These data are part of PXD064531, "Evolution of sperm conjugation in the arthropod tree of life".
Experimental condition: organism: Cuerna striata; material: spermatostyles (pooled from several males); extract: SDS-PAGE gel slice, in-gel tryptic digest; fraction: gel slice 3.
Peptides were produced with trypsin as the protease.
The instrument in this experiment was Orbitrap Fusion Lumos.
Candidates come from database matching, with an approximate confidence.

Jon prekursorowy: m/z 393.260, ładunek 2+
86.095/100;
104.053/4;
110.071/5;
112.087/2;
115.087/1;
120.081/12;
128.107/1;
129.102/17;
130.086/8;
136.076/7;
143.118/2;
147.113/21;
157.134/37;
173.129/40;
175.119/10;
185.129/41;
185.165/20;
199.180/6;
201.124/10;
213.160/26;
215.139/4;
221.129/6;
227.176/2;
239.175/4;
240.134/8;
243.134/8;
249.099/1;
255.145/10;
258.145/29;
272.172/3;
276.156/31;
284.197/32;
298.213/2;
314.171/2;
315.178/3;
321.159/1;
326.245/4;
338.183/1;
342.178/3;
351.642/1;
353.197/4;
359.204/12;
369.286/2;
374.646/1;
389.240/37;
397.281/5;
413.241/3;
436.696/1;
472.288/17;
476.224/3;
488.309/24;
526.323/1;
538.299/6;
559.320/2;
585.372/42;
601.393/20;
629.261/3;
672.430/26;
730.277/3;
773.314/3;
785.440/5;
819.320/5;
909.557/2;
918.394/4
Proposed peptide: IAIVIEK (very high)
Modified residues: none
Formula: C37H68N8O10
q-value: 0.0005
Observed mass: 784.505 Da
Peaks accounted for:
86.095/100 [immonium L/I];
104.053/4 [unassigned];
110.071/5 [unassigned];
112.087/2 [unassigned];
115.087/1 [unassigned];
120.081/12 [unassigned];
128.107/1 [unassigned];
129.102/17 [y1-18];
130.086/8 [y1-17];
136.076/7 [unassigned];
143.118/2 [unassigned];
147.113/21 [y1];
157.134/37 [a2];
173.129/40 [unassigned];
175.119/10 [unassigned];
185.129/41 [b2];
185.165/20 [internal IV-28];
199.180/6 [unassigned];
201.124/10 [unassigned];
213.160/26 [internal IV];
215.139/4 [internal IE-28];
221.129/6 [unassigned];
227.176/2 [unassigned];
239.175/4 [unassigned];
240.134/8 [unassigned];
243.134/8 [internal IE];
249.099/1 [unassigned];
255.145/10 [unassigned];
258.145/29 [y2-18];
272.172/3 [unassigned];
276.156/31 [y2];
284.197/32 [internal AIV];
298.213/2 [b3];
314.171/2 [unassigned];
315.178/3 [unassigned];
321.159/1 [unassigned];
326.245/4 [internal IVI];
338.183/1 [unassigned];
342.178/3 [unassigned];
351.642/1 [unassigned];
353.197/4 [unassigned];
359.204/12 [unassigned];
369.286/2 [a4];
374.646/1 [unassigned];
389.240/37 [y3];
397.281/5 [b4];
413.241/3 [unassigned];
436.696/1 [unassigned];
472.288/17 [unassigned];
476.224/3 [unassigned];
488.309/24 [y4];
526.323/1 [unassigned];
538.299/6 [unassigned];
559.320/2 [unassigned];
585.372/42 [unassigned];
601.393/20 [y5];
629.261/3 [unassigned];
672.430/26 [y6];
730.277/3 [unassigned];
773.314/3 [unassigned];
785.440/5 [unassigned];
819.320/5 [unassigned];
909.557/2 [unassigned];
918.394/4 [unassigned]